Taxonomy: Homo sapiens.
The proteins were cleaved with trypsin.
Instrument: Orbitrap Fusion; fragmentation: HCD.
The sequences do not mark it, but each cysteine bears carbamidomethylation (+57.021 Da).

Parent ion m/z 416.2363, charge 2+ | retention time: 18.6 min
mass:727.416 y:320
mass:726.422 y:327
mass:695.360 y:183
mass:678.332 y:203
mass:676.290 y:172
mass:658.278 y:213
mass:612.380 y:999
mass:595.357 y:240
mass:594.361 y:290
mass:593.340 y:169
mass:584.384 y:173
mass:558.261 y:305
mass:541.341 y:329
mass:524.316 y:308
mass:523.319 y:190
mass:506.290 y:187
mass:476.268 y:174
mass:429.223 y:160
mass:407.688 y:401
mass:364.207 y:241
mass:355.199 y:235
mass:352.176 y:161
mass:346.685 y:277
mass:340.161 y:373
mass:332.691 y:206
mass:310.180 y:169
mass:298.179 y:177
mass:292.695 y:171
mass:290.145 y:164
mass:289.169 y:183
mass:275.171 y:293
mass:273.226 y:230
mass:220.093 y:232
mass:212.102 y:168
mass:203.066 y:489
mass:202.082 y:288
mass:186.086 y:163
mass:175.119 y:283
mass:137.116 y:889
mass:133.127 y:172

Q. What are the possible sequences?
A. K(+8)K(+8)GPNANS [99%]

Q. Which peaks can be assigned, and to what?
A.
* 220.09 = y2
* 695.36 = y7
* 273.23 = b2
* 541.34 = b5
* 612.38 = b6
* 726.42 = b7
* 202.08 = y2-18
* 203.07 = y2-17
* 678.33 = y7-17
* 524.32 = b5-17
* 595.36 = b6-17
* 298.18 = b6-17^2
* 355.20 = b7-17^2
* 584.38 = a6
* 186.09 = int(NA)
* 212.10 = int(PN)
* 340.16 = int(GPNA)

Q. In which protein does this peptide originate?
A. Ubiquitin-like FUBI-ribosomal protein eS30 fusion protein (FAU, P62861), residues 126 to 133.

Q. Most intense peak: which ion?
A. m/z 612.380 represents b6, namely the first 6 residues (KKGPNA), charge 1+.

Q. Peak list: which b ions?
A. b2, b5, b6 and b7.

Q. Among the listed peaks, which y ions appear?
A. y2 and y7.